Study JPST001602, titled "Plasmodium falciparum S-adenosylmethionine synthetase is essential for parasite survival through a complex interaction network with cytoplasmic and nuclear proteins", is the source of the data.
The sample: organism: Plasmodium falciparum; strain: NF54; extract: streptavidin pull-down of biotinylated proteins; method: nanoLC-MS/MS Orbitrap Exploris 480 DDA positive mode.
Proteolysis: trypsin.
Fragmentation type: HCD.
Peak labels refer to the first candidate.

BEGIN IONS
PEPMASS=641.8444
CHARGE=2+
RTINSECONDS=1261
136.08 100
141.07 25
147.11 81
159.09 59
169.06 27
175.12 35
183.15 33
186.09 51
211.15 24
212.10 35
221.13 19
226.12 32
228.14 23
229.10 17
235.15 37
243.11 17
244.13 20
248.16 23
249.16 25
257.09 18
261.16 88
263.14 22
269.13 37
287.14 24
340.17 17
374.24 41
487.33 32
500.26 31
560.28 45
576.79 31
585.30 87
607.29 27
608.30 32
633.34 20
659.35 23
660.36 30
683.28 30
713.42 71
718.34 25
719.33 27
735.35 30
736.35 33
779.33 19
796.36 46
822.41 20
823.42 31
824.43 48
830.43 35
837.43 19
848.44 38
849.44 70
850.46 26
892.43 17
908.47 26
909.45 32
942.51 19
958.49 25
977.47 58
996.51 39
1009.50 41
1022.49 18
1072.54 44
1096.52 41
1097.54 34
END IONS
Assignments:
147.11	y1
183.15	a2
211.15	b2
244.13	y2-NH3
261.16	y2
340.17	PNQ internal
374.24	y3
487.33	y4
576.79	y10-NH3²⁺
585.30	y10²⁺
633.34	precursor-NH3²⁺
683.28	PNQNND internal
779.33	b7-NH3
796.36	b7
830.43	y7
909.45	b8
958.49	y8
1072.54	y9
What it could be:
- LPNQNNDILNK	confident, 99%
PTMs: none; Molecular formula: C54H91N17O19; Calculated mass: 1281.6677 Da; Precursor error: +5.1 ppm; Intensity explained: 31%; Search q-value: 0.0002; Observed mass: 1281.674 Da; Residues whose order the peaks leave open: N5-D7